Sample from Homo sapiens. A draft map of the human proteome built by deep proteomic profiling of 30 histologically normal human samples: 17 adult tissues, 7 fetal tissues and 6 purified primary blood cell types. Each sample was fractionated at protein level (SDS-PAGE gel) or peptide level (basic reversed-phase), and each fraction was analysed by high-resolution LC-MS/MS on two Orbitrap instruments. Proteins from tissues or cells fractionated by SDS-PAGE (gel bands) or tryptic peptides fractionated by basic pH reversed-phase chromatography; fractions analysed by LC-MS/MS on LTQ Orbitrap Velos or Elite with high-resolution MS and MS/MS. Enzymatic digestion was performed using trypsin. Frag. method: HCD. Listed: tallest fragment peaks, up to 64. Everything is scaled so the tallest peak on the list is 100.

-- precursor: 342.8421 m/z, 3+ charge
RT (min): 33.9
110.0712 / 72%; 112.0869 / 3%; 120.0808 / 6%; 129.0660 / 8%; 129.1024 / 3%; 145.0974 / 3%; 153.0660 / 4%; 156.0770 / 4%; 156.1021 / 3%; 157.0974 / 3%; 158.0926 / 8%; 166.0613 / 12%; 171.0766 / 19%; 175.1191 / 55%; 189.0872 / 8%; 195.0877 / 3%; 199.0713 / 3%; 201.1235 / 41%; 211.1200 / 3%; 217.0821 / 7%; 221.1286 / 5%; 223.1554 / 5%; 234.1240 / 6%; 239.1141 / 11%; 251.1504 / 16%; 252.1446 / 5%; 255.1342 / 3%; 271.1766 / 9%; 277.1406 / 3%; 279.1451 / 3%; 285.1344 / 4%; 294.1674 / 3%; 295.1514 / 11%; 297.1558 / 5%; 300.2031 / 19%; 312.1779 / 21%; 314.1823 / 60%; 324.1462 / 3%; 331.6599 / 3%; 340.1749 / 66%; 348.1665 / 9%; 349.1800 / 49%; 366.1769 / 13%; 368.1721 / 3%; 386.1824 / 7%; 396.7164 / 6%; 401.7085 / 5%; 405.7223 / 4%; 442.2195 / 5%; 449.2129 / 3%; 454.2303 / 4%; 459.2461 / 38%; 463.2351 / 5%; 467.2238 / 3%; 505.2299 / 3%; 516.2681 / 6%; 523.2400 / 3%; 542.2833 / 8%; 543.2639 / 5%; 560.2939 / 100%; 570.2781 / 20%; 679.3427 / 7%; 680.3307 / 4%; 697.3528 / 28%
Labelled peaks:
  560.2939 y4
  110.0712 H immonium
  340.1749 y5-H2O 2+
  175.1191 y1
  349.1800 y5 2+
  459.2461 y3
  697.3528 y5
  312.1779 y2
  251.1504 int. IH
  366.1769 int. DIH
  295.1514 y2-NH3
  239.1141 int. HT
  189.0872 a2
  158.0926 y1-NH3
  542.2833 y4-H2O
  679.3427 y5-H2O
  386.1824 int. HTF
  217.0821 b2
  120.0808 F immonium
  396.7164 y6-H2O 2+
  543.2639 y4-NH3
  442.2195 y3-NH3
  223.1554 int. IH-CO
  463.2351 y7 2+
  285.1344 int. FH
  680.3307 y5-NH3
  454.2303 y7-H2O 2+
  405.7223 y6 2+
  467.2238 b4
  449.2129 b4-H2O
  199.0713 b2-H2O
  523.2400 int. HTFH
  368.1721 int. HTF-H2O
  294.1674 y2-H2O
  112.0869 R-NH3 immonium
  211.1200 int. HT-CO
Peptide candidates: {"TDIHTFHR": "secure, 99%"}
Modified residues: none | Mass error: +0.2 ppm | Share of listed intensity explained: 69%